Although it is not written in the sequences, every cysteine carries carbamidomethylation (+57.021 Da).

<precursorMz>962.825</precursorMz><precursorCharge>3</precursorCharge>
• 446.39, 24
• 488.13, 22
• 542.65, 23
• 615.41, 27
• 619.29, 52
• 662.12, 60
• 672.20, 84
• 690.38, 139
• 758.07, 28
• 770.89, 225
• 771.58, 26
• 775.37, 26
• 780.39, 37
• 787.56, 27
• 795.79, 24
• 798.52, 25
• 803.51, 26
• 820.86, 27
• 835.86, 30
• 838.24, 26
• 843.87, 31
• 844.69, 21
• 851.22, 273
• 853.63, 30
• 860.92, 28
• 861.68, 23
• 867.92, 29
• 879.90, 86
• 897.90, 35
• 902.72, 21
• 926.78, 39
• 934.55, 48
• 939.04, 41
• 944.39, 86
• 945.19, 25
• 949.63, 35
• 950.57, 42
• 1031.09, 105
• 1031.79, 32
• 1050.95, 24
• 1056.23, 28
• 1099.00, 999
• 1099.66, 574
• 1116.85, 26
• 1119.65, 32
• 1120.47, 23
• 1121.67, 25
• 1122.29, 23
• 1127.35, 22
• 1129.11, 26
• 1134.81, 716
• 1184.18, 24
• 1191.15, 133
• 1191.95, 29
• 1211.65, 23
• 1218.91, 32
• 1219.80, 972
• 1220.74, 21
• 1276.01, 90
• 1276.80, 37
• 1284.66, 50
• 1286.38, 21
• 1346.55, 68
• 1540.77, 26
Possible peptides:
1. DGYIGLAPMTDLVPQDVQDKVNEVAAK - highly likely
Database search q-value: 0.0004
Observed mass: 2885.453 Da
Residues the ladder does not order: D1-Y3, M9-T10, D11-V13, P14-D16, V17-K27
Peaks accounted for:
• 446.39, 24 n/a
• 488.13, 22 b5-H2O
• 542.65, 23 n/a
• 615.41, 27 n/a
• 619.29, 52 b6
• 662.12, 60 n/a
• 672.20, 84 b7-H2O
• 690.38, 139 b7
• 758.07, 28 n/a
• 770.89, 225 y14 2+
• 771.58, 26 n/a
• 775.37, 26 n/a
• 780.39, 37 n/a
• 787.56, 27 b8
• 795.79, 24 n/a
• 798.52, 25 n/a
• 803.51, 26 n/a
• 820.86, 27 n/a
• 835.86, 30 n/a
• 838.24, 26 n/a
• 843.87, 31 b16 2+
• 844.69, 21 n/a
• 851.22, 273 y24 3+
• 853.63, 30 n/a
• 860.92, 28 n/a
• 861.68, 23 n/a
• 867.92, 29 n/a
• 879.90, 86 n/a
• 897.90, 35 n/a
• 902.72, 21 n/a
• 926.78, 39 n/a
• 934.55, 48 y17 2+
• 939.04, 41 n/a
• 944.39, 86 n/a
• 945.19, 25 n/a
• 949.63, 35 n/a
• 950.57, 42 n/a
• 1031.09, 105 n/a
• 1031.79, 32 n/a
• 1050.95, 24 n/a
• 1056.23, 28 n/a
• 1099.00, 999 y20 2+
• 1099.66, 574 n/a
• 1116.85, 26 n/a
• 1119.65, 32 n/a
• 1120.47, 23 n/a
• 1121.67, 25 n/a
• 1122.29, 23 n/a
• 1127.35, 22 n/a
• 1129.11, 26 n/a
• 1134.81, 716 y21 2+
• 1184.18, 24 n/a
• 1191.15, 133 y22 2+
• 1191.95, 29 n/a
• 1211.65, 23 n/a
• 1218.91, 32 n/a
• 1219.80, 972 y23 2+
• 1220.74, 21 n/a
• 1276.01, 90 y24 2+
• 1276.80, 37 n/a
• 1284.66, 50 n/a
• 1286.38, 21 n/a
• 1346.55, 68 b13
• 1540.77, 26 y14

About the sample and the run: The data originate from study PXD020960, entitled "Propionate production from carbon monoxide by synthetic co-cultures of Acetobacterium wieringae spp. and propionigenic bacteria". Species in the dataset: Acetobacterium wieringae and Anaerotignum neopropionicum DSM 3847. The sample: strain: Acetobacterium wieringae strain JM + Anaerotignum neopropionicum DSM 3847; material: cell pellet; treatment: carbon monoxide with 20 mM acetate; medium: basal medium with 1 mM formate, 0.1 g/L yeast extract, 20 mM acetate, CO/N2/CO2 (50:30:20) headspace; time: day 4; extract: SDS lysate, in-gel trypsin digest; fraction: gel slice 2. Enzymatic digestion was performed using trypsin. The peptide ions were fragmented by CID; the mass spectrometer was LTQ Orbitrap. MS2 resolution: low (0.5 m/z tolerance).